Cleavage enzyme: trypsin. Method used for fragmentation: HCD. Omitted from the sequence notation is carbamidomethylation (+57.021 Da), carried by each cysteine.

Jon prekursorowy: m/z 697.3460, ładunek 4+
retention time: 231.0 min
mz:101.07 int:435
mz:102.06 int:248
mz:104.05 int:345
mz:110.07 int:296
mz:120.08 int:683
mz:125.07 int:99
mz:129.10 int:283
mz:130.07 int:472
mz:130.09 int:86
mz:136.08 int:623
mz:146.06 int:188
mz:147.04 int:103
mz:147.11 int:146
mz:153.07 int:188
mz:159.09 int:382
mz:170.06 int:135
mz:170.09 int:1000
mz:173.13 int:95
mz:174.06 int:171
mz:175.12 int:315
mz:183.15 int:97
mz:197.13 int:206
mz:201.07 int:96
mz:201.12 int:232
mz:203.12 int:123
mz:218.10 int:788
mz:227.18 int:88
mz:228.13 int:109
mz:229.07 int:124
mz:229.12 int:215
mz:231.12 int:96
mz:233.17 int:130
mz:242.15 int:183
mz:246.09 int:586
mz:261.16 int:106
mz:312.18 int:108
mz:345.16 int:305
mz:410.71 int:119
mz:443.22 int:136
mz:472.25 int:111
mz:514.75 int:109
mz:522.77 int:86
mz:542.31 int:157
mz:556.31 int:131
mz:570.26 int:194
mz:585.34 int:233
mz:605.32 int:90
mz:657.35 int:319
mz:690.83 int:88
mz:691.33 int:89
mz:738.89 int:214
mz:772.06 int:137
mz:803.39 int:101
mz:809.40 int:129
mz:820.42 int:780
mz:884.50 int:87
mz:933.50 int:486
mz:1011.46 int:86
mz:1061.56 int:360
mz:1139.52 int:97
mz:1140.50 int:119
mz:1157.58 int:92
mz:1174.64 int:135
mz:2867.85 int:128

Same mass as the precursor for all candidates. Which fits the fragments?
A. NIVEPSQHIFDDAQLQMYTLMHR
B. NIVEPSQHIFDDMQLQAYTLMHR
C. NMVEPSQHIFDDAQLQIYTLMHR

The answer is C, NMVEPSQHIFDDAQLQIYTLMHR. b and y ions with a match: 8 for A, 8 for B and 12 for C.

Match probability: 0.99
Peak annotations:
101.07  imm(Q)
102.06  imm(E)
104.05  imm(M)
110.07  imm(H)
120.08  imm(F)
136.08  imm(Y)
175.12  y1
201.12  internal VE-CO
203.12  internal MV-CO
218.10  a2
229.07  b2-NH3
229.12  internal VE
231.12  internal MV
233.17  internal IF-CO
242.15  internal QL
246.09  b2
261.16  internal IF
312.18  y2
345.16  b3
410.71  y6^2
443.22  y3
522.77  y8-NH3^2
556.31  y4
657.35  y5
803.39  y6-NH3
820.42  y6
933.50  y7
1061.56  y8
1174.64  y9